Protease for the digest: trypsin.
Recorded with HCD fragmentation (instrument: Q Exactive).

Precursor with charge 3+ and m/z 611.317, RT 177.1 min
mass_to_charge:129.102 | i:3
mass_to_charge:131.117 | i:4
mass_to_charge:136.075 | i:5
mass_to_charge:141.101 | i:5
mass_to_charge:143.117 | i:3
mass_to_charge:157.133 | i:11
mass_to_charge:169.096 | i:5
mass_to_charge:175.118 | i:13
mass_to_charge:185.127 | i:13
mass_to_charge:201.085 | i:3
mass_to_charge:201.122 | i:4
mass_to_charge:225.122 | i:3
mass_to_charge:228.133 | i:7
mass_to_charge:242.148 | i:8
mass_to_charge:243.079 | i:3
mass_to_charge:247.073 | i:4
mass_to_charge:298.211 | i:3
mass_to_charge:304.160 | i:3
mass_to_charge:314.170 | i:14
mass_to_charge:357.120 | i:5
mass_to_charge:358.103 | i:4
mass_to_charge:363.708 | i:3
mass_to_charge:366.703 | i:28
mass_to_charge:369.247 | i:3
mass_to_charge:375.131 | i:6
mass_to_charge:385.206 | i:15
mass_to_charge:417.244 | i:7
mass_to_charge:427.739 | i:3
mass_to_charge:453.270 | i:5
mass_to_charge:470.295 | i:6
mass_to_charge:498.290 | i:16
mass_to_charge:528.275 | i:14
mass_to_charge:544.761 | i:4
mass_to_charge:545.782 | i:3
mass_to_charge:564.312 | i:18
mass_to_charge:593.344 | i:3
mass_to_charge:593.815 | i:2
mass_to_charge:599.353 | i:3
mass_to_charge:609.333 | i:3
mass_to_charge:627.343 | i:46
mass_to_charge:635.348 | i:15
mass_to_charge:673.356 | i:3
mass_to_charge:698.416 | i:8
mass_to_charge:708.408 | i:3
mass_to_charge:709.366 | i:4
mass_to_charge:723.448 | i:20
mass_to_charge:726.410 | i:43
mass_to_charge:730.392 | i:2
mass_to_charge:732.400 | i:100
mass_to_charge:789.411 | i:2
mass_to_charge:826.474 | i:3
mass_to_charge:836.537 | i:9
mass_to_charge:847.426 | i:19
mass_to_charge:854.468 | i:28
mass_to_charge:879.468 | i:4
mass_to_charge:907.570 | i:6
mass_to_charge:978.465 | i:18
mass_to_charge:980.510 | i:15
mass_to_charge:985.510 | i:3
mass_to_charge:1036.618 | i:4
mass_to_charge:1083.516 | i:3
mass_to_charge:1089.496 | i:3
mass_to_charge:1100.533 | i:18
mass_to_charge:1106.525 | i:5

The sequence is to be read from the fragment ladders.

The neutral mass of the precursor (m/z 611.317, 3+) is 1830.929 Da.

Reading from the C-terminal end, the y series starts at water plus a proton (19.018):
y1 175.118: +156.100 = R
y2 304.160: +129.042 = E
y3 417.244: +113.084 = L/I
y4 564.312: +147.068 = F
y5 635.348: +71.036 = A
y6 732.400: +97.052 = P
y7 847.426: +115.026 = D
y8 978.465: +131.039 = M
y9 1106.525: +128.060 = Q
Mass difference, last y ion to MH+: 725.41 = a gap that this step does not resolve

b ions read from the N-terminal end; the starting point is a proton (1.007):
b 528.275: +527.268 = a gap that this step does not resolve
b 627.343: +99.068 = V
b 726.410: +99.067 = V
b 854.468: +128.058 = Q
b 985.510: +131.042 = M
b 1100.533: +115.023 = D

Putting the steps together: {527.268}VVQMDPAFLER. This is not a full sequence. Any L could be I.

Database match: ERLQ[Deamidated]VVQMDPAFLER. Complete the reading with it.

Gap 527.268 -> ERLQ[Deamidated] (527.270)
Total: 1830.930 Da calculated, 1830.929 Da from the precursor.

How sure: fairly high
Labelled peaks: internal-PA-CO = 141.10, internal-PA = 169.10, y1 = 175.12, internal-VQ = 228.13, internal-MD = 247.07, y2 = 304.16, b6 2+ = 363.71, y6 2+ = 366.70, internal-QMD = 375.13, y3 = 417.24, b7 2+ = 427.74, b4 = 528.28, y9-H2O 2+ = 544.76, y4 = 564.31, b5-H2O = 609.33, b5 = 627.34, y5 = 635.35, a6 = 698.42, b6 = 726.41, y6 = 732.40, a7 = 826.47, y7 = 847.43, b7 = 854.47, y8 = 978.47, b8 = 985.51, b9-NH3 = 1083.52, y9-NH3 = 1089.50, b9 = 1100.53, y9 = 1106.53